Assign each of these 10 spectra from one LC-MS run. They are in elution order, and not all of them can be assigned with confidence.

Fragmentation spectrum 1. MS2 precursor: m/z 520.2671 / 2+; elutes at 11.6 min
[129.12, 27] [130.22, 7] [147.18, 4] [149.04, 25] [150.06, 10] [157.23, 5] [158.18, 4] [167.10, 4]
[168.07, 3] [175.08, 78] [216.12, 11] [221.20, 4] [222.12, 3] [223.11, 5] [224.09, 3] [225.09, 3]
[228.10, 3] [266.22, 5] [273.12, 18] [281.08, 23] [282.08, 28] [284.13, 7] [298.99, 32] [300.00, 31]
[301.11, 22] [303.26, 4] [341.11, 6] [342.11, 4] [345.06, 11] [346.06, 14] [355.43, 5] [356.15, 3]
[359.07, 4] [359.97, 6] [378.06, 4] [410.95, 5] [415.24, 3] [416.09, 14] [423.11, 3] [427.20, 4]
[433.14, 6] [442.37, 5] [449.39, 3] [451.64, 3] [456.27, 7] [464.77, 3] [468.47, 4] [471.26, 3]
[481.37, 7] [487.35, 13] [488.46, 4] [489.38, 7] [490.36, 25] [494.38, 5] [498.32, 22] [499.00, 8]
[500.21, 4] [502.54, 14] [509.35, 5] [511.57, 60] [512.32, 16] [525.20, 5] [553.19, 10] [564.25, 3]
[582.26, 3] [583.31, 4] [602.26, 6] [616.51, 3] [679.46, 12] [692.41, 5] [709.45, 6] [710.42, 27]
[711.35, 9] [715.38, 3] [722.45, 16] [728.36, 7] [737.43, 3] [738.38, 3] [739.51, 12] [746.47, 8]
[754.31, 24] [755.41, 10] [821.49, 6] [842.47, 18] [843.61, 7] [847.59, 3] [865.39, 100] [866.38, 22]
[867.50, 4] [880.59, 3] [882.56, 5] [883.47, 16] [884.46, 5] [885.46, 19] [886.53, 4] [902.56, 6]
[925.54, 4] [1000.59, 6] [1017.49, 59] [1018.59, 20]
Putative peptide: HYTEAIKR and a sodium ion in place of a proton (+21.982 Da), position not fixed by the fragments
Posterior probability: 0.90
Interpreted peaks: 175.08 -> y1 | 273.12 -> a2 | 303.26 -> y2 | 416.09 -> y3 | 487.35 -> y4 | 488.46 -> y4 isotope | 511.57 -> precursor-H2O²⁺ | 553.19 -> b4 | 722.45 -> y6-NH3 | 737.43 -> b6 | 739.51 -> y6 | 865.39 -> b7 | 866.38 -> b7 isotope | 885.46 -> y7-NH3 | 886.53 -> y7-NH3 isotope | 902.56 -> y7

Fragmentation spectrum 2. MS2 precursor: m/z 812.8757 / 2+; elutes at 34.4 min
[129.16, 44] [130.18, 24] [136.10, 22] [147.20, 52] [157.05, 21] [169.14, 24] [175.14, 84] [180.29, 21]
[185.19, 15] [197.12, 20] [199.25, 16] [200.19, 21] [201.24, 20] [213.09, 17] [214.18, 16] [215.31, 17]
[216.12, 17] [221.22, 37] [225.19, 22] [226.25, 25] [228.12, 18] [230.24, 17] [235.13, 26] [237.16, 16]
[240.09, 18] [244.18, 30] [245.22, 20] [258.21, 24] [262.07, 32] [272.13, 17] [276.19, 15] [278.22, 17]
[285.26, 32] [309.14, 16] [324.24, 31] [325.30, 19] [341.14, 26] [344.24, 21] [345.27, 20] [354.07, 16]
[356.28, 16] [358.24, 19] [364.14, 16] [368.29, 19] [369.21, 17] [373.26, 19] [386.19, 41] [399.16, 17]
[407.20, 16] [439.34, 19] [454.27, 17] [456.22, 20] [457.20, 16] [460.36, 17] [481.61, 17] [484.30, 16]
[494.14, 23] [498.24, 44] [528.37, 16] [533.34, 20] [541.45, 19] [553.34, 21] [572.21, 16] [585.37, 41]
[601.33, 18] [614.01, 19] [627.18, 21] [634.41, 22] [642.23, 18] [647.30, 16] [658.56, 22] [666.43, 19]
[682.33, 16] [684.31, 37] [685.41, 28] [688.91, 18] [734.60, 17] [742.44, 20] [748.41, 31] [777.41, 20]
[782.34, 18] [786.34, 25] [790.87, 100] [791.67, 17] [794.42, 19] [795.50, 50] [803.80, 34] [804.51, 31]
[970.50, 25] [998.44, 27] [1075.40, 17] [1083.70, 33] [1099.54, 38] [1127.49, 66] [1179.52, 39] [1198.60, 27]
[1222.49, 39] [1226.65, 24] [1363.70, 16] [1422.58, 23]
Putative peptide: TFHFNTVEEVHSR with a sodium ion in place of a proton (+21.982 Da) (unlocalised)
Posterior probability: 0.90
Interpreted peaks: 175.14 -> y1 | 221.22 -> a2 | 244.18 -> y2-H2O | 262.07 -> y2 | 358.24 -> a3 | 386.19 -> b3 | 399.16 -> y3 | 439.34 -> y7²⁺ | 498.24 -> y4 | 533.34 -> b4 | 627.18 -> y5 | 647.30 -> b5 | 688.91 -> y11²⁺ | 748.41 -> b6 | 803.80 -> precursor-H2O²⁺ | 998.44 -> b8 | 1127.49 -> b9 | 1198.60 -> a10 | 1226.65 -> b10 | 1363.70 -> b11

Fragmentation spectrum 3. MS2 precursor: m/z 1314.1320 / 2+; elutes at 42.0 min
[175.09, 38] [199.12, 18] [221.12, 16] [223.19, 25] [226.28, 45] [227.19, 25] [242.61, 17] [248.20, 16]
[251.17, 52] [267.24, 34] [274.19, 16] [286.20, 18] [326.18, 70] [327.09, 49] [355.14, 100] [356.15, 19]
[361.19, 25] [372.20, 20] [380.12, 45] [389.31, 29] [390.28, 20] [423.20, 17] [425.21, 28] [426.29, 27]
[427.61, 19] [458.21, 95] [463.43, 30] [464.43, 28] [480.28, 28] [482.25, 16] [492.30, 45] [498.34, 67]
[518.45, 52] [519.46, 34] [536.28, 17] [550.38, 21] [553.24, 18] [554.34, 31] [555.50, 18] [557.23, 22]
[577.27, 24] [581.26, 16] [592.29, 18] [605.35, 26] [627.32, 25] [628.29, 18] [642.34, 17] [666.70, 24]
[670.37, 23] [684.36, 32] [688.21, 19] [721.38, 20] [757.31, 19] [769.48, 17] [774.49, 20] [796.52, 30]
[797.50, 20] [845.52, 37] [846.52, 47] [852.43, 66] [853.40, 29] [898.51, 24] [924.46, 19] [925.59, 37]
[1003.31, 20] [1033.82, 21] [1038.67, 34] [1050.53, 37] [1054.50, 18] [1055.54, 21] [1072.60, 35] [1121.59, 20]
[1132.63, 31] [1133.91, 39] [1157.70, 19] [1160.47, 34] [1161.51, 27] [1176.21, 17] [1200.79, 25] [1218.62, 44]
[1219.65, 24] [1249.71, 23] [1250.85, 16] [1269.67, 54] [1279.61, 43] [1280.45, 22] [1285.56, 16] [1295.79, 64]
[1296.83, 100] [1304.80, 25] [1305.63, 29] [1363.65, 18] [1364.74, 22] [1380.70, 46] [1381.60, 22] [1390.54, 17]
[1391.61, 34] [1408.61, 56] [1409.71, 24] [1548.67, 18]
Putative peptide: REGDVLSNC[+57.0215]EFTPAPTPQEHLTK at M+1
Posterior probability: 0.99
Interpreted peaks: 248.20 -> y2 | 286.20 -> b2 | 326.18 -> b3-NH3 | 361.19 -> y3 | 458.21 -> b4 | 480.28 -> y4-H2O | 498.34 -> y4 | 557.23 -> b5 | 627.32 -> y5 | 642.34 -> a6 | 670.37 -> b6 | 757.31 -> b7 | 852.43 -> y7 | 1050.53 -> y9 | 1121.59 -> y10 | 1160.47 -> b10 | 1161.51 -> b10 isotope | 1218.62 -> y11 | 1219.65 -> y11 isotope | 1304.80 -> precursor-H2O²⁺ | 1390.54 -> b12-H2O | 1391.61 -> b12-NH3 | 1408.61 -> b12 | 1409.71 -> b12 isotope | 1548.67 -> a14

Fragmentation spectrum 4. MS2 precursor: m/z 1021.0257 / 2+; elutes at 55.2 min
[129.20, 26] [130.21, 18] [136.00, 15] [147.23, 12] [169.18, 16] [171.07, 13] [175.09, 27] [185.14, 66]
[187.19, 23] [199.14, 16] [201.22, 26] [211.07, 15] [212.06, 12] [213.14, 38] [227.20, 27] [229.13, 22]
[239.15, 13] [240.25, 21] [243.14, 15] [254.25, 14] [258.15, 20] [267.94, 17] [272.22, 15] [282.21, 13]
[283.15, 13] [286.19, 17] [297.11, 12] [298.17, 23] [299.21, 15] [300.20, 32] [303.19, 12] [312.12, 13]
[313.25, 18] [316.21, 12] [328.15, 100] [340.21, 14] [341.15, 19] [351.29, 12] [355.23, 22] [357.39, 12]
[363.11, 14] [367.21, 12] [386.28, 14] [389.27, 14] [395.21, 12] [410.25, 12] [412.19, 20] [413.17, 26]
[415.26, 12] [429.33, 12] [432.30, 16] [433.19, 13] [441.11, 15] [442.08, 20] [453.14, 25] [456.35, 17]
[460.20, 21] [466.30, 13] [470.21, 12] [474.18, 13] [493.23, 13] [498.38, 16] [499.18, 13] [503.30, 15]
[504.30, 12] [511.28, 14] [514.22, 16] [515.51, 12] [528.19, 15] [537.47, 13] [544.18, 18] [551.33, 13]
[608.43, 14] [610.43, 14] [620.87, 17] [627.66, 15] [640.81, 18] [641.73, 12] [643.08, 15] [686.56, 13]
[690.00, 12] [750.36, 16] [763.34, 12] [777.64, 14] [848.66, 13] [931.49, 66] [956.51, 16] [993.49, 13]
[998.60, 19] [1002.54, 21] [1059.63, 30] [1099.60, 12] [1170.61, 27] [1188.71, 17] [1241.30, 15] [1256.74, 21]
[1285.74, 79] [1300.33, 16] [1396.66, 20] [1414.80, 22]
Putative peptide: unidentified

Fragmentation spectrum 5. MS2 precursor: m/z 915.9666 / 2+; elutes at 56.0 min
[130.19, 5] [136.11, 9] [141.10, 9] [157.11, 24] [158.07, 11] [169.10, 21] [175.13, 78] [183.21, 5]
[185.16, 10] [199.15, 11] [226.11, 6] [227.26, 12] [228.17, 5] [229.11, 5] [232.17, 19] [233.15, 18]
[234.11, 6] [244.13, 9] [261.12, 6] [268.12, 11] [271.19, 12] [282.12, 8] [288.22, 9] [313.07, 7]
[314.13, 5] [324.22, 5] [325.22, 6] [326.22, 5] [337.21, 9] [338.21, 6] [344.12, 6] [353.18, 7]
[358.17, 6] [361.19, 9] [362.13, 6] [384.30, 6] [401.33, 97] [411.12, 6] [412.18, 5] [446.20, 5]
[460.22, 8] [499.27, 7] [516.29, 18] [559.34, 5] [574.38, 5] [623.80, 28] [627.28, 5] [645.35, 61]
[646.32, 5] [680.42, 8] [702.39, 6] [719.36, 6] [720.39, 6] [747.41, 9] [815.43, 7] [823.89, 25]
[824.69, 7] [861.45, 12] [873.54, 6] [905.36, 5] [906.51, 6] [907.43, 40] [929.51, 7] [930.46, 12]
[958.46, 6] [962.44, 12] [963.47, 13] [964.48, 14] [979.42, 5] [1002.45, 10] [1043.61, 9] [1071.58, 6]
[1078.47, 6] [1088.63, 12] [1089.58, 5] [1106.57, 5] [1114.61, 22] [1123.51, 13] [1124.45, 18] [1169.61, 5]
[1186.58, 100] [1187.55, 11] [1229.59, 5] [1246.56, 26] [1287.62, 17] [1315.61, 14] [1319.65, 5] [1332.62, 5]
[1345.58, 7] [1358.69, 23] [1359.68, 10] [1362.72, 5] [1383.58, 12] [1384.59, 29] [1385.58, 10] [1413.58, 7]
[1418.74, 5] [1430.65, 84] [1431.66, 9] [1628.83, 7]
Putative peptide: unassigned

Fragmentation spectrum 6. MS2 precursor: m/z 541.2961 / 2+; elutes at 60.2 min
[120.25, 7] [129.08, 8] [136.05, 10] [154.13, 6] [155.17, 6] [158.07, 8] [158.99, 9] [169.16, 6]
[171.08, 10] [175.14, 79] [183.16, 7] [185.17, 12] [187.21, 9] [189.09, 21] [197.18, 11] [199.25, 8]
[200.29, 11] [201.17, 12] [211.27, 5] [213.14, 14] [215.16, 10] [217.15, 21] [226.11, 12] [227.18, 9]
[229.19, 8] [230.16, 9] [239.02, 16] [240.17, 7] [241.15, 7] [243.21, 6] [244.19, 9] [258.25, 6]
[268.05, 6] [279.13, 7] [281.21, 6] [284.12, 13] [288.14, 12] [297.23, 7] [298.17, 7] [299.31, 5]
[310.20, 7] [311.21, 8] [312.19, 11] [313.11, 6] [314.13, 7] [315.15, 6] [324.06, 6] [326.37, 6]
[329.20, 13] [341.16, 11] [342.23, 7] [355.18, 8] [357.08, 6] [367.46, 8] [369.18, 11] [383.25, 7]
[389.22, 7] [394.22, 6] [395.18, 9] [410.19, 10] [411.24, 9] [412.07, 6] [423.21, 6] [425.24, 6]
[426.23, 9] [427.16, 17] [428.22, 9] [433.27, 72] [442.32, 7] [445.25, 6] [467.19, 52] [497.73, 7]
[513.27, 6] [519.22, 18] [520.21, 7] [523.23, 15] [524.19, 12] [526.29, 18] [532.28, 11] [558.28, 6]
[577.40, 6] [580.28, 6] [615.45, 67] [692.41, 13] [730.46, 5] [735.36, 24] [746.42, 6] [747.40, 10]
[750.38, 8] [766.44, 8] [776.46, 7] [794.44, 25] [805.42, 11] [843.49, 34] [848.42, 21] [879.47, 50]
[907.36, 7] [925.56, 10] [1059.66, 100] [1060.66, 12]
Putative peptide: SEIDLLTIR with a sodium ion in place of a proton (+21.982 Da) (unlocalised)
Posterior probability: 0.90
Interpreted peaks: 158.07 -> y1-NH3 | 175.14 -> y1 | 239.02 -> b2 | 288.14 -> y2 | 389.22 -> y3 | 467.19 -> b4 | 532.28 -> precursor-H2O²⁺ | 580.28 -> b5 | 615.45 -> y5 | 730.46 -> y6 | 766.44 -> a7 | 776.46 -> b7-H2O | 794.44 -> b7 | 843.49 -> y7 | 879.47 -> a8

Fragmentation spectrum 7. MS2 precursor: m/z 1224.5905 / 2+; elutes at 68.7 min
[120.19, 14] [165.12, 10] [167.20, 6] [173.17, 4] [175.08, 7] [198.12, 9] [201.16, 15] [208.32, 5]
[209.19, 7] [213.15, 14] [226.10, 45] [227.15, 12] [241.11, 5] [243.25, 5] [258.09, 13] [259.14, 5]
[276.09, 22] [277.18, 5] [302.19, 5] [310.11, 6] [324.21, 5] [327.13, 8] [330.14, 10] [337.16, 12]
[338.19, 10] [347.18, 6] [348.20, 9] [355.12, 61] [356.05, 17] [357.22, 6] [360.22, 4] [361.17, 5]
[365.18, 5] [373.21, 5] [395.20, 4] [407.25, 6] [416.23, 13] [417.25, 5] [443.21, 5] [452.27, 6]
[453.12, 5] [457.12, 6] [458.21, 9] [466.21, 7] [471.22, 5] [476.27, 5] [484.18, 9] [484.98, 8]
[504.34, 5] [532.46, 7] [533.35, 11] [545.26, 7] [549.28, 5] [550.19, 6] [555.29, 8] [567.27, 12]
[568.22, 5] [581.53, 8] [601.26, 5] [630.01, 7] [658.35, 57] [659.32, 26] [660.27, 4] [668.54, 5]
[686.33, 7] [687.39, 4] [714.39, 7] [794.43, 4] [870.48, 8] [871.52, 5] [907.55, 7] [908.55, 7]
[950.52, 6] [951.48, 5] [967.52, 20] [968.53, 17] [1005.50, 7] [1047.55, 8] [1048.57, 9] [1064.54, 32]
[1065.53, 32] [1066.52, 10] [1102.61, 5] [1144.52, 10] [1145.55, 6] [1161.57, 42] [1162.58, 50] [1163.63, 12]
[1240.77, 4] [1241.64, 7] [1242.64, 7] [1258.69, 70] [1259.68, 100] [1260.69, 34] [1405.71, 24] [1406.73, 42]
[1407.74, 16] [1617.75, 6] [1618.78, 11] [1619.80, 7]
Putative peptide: EAFQPQEPDFPPPPPDLEQLR at M+1
Posterior probability: 0.55
Close rivals: EAFQPQ[+0.9840]EPDFPPPPPDLEQLR, 0.20
Interpreted peaks for the leading candidate: 120.19 -> F immonium | 173.17 -> a2 | 175.08 -> y1 | 201.16 -> b2 | 330.14 -> b3-H2O | 348.20 -> b3 | 416.23 -> y3 | 458.21 -> b4-H2O | 476.27 -> b4 | 555.29 -> b5-H2O | 630.01 -> y11²⁺ | 658.35 -> y5 | 659.32 -> y5 isotope | 870.48 -> y7 | 871.52 -> y7 isotope | 950.52 -> y8-NH3 | 967.52 -> y8 | 1047.55 -> y9-NH3 | 1064.54 -> y9 | 1144.52 -> y10-NH3 | 1145.55 -> y10-NH3 isotope | 1161.57 -> y10 | 1241.64 -> y11-NH3 | 1258.69 -> y11 | 1405.71 -> y12 | 1617.75 -> y14

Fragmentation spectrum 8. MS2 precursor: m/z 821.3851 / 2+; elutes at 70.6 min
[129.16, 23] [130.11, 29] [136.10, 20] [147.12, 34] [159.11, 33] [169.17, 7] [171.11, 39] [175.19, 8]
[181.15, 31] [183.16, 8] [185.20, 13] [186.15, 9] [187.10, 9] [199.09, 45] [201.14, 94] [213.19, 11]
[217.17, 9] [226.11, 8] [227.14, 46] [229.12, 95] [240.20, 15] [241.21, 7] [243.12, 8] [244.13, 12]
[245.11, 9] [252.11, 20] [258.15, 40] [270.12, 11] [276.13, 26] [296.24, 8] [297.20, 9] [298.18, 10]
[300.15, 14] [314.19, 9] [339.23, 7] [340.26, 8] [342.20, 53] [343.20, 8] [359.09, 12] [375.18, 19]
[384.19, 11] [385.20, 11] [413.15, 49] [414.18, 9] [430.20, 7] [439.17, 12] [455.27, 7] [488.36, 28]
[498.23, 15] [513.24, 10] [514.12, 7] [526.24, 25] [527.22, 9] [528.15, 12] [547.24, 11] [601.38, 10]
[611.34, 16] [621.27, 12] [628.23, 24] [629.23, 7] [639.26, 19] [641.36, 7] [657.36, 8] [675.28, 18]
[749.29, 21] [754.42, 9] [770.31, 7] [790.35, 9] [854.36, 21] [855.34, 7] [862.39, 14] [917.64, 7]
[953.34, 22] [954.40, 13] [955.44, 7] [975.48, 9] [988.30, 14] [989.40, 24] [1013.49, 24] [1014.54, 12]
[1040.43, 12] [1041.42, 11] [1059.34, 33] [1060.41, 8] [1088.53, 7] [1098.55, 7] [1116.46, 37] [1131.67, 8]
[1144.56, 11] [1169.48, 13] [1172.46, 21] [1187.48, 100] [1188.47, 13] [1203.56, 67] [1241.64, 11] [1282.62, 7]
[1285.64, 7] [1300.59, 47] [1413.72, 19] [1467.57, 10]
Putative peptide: DLLIAYYDVDYEK, carrying a sodium ion in place of a proton (+21.982 Da) at an undetermined site
Posterior probability: 0.90
Interpreted peaks: 129.16 -> y1-H2O | 130.11 -> y1-NH3 | 136.10 -> Y immonium | 147.12 -> y1 | 201.14 -> a2 | 229.12 -> b2 | 258.15 -> y2-H2O | 276.13 -> y2 | 314.19 -> a3 | 342.20 -> b3 | 439.17 -> y3 | 455.27 -> b4 | 498.23 -> a5 | 526.24 -> b5 | 527.22 -> b5 isotope | 790.35 -> y6 | 953.34 -> y7 | 954.40 -> y7 isotope | 989.40 -> b8 | 1088.53 -> b9 | 1098.55 -> y8-H2O | 1116.46 -> y8 | 1169.48 -> y9-H2O | 1187.48 -> y9 | 1188.47 -> y9 isotope | 1203.56 -> b10 | 1282.62 -> y10-H2O | 1300.59 -> y10 | 1413.72 -> y11

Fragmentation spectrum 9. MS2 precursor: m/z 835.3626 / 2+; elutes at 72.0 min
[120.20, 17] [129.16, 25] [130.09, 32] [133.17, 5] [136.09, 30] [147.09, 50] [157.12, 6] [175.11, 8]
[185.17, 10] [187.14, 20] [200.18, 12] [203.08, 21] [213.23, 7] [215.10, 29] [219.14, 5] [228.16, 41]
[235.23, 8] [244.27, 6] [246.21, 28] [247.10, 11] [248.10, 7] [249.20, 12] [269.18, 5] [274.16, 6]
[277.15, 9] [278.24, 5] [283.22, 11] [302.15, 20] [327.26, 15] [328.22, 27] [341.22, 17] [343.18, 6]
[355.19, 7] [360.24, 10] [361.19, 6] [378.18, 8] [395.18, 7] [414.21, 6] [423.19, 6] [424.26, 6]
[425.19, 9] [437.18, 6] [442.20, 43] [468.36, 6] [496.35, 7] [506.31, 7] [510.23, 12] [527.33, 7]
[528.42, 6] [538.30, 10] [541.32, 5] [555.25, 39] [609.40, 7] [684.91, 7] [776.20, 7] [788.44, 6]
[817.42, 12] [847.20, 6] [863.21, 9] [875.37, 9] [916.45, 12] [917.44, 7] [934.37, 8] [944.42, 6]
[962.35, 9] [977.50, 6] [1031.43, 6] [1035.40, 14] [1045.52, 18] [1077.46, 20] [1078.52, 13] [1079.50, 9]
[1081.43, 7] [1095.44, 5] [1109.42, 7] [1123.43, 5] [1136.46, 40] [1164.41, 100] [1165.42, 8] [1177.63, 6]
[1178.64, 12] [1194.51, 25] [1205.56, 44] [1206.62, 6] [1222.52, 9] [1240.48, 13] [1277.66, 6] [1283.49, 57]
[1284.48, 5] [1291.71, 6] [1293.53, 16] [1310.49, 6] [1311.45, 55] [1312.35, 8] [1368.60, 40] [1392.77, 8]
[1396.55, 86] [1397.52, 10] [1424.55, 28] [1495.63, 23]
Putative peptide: SDVYC[+57.0215]EVC[+57.0215]EFLVK + a sodium ion in place of a proton (+21.982 Da) (site open)
Posterior probability: 0.90
Interpreted peaks: 120.20 -> F immonium | 129.16 -> y1-H2O | 130.09 -> y1-NH3 | 136.09 -> Y immonium | 147.09 -> y1 | 175.11 -> a2 | 185.17 -> b2-H2O | 203.08 -> b2 | 228.16 -> y2-H2O | 246.21 -> y2 | 274.16 -> a3 | 302.15 -> b3 | 341.22 -> y3-H2O | 437.18 -> a4 | 506.31 -> y4 | 684.91 -> y10²⁺ | 776.20 -> b6 | 875.37 -> b7 | 1035.40 -> b8 | 1045.52 -> y8 | 1164.41 -> b9 | 1165.42 -> b9 isotope | 1205.56 -> y9 | 1206.62 -> y9 isotope | 1283.49 -> a10 | 1293.53 -> b10-H2O | 1311.45 -> b10 | 1312.35 -> b10 isotope | 1368.60 -> y10 | 1424.55 -> b11 | 1495.63 -> a12

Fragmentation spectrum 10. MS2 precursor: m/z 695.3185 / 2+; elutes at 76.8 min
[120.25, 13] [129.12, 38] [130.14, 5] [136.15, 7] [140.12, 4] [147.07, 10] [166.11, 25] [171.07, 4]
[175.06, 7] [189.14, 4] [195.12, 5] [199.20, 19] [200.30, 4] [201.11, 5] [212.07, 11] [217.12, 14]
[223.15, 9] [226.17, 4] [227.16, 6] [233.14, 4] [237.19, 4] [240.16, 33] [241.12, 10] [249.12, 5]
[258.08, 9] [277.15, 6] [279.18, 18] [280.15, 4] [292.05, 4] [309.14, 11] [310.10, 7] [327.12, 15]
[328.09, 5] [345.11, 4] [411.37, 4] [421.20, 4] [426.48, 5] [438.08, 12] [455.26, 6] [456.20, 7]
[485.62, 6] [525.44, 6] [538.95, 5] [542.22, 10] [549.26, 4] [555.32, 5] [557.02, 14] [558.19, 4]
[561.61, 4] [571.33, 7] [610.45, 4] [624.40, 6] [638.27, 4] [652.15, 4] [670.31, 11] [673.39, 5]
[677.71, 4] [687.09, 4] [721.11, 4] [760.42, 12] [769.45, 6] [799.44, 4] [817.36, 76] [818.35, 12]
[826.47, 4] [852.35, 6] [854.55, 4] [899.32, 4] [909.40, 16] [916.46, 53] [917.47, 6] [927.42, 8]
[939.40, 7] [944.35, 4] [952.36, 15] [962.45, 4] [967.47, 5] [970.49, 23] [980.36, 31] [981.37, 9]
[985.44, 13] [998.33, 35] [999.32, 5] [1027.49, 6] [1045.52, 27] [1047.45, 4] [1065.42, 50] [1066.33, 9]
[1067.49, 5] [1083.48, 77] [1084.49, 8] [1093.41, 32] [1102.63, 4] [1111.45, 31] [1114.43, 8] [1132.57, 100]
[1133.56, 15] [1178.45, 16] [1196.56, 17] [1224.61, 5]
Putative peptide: none found

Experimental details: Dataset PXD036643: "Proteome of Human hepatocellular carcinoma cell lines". The sample was sourced from Homo sapiens. Sample conditions: run type: fraction series; strain: HCCLM3; material: cultured cells; health: hepatocellular carcinoma; medium: DMEM with 10% fetal bovine serum; extract: whole-cell lysate tryptic peptides, high-pH reversed-phase fractionated; fraction: 3. Digestion: trypsin. Which instrument and fragmentation? Q Exactive HF and HCD. Fragments were measured at unit resolution, so match them within 0.5 m/z.